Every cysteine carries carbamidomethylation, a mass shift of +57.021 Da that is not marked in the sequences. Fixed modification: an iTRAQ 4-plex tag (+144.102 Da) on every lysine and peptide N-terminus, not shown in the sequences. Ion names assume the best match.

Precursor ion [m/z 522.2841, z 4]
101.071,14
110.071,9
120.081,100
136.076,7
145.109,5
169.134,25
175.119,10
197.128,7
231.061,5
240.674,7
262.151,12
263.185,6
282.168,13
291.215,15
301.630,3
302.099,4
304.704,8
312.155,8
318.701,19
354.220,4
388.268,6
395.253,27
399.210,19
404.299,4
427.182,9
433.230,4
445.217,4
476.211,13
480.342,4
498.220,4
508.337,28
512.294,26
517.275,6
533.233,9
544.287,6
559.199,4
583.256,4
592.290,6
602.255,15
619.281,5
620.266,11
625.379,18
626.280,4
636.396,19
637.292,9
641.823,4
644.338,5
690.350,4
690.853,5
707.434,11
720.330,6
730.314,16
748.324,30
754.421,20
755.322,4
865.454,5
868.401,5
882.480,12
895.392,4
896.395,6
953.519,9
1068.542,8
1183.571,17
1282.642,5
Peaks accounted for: {"175.12": "y1 +R", "262.15": "y2 +S", "399.21": "y3 +H", "512.29": "y4 +L", "625.38": "y5 +I", "754.42": "y6 +E", "882.48": "y7 +Q", "953.52": "y8 +A", "1068.54": "y9 +D", "1183.57": "y10 +D", "592.29": "y10++", "1282.64": "y11 +V", "641.82": "y11++", "690.35": "y12++ +P", "282.17": "b1 +H", "395.25": "b2 +L", "508.34": "b3 +L", "636.40": "b4 +Q", "318.70": "b4++", "707.43": "b5 +A", "354.22": "b5++", "865.45": "y7-NH3", "433.23": "y7-NH3++", "480.34": "a3", "169.13": "int PV-CO", "197.13": "int PV", "231.06": "int DD", "302.10": "int DDA", "312.16": "int PVD", "427.18": "int PVDD", "498.22": "int PVDDA", "626.28": "int PVDDAQ", "101.07": "Imm-Q", "110.07": "Imm-H", "145.11": "tag ion", "690.85": "y12++ isotope"}
Likeliest peptide: HLLQAPVDDAQEILHSR, secure
Mods: only the fixed ones
Intensity explained: 55%
Bond coverage: 16 of 16
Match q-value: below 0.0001
Protein match: Protein transport protein Sec23A (Sec23a, Q01405)
Taxon: Mus musculus
Observed mass: 2085.107 Da

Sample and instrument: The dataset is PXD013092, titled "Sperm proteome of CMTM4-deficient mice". The specimen is from Mus musculus. Sample conditions: material: sperm; itraq mix: Cmtm4 knockout and wild type. Digestion of the proteins employed trypsin. Spectrometer: Q Exactive.